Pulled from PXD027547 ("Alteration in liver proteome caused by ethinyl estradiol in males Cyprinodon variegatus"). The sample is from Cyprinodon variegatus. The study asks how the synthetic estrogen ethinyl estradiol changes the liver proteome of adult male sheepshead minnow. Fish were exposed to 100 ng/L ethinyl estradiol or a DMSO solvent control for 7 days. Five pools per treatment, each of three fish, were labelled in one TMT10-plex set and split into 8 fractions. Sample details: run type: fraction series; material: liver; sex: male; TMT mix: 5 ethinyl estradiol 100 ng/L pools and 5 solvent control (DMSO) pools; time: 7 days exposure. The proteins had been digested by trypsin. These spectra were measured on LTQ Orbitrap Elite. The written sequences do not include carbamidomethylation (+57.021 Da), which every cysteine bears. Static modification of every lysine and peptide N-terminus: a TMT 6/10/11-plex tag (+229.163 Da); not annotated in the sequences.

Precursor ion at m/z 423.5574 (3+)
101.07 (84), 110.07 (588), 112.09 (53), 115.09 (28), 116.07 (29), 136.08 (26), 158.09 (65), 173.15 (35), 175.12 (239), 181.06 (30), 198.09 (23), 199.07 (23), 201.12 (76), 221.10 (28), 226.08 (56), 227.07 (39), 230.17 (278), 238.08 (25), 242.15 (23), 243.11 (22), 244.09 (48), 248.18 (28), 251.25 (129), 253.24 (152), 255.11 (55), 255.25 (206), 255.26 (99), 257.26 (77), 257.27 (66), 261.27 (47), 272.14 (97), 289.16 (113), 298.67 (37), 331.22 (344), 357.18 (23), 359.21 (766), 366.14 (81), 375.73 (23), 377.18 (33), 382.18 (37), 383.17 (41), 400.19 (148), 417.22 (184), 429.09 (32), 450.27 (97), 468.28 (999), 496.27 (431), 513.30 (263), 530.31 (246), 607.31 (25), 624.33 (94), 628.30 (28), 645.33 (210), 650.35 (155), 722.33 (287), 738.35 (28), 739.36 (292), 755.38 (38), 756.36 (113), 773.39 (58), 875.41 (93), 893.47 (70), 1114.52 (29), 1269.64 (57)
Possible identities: {"EHQDLQNR": 0.99}
Modifications: only the fixed ones
Molecular formula: C49[13C]4H86N17[15N]O18
Precursor mass error: +2.5 ppm
Source protein: Endoplasmic reticulum transmembrane protein (A0A3Q2CSF8)
Protein positions: 222-229
Residues the ladder does not order: none
Peak identities: 468.28: a2+, 359.21: b1+, 110.07: immonium H, 496.27: b2+, 331.22: a1+, 739.36: b4+, 722.33: b4-NH3+, 230.17: intact tag, 530.31: y4+, 175.12: y1+, 645.33: y5+, 417.22: y3+, 400.19: y3-NH3+, 756.36: y6-NH3+, 289.16: y2+, 272.14: y2-NH3+, 624.33: b3+, 158.09: y1-NH3+, 773.39: y6+, 112.09: immonium R-NH3, 244.09: int QD, 755.38: y6-H2O+, 628.30: y5-NH3+, 607.31: b3-NH3+, 357.18: int QDL, 242.15: int LQ, 243.11: int QN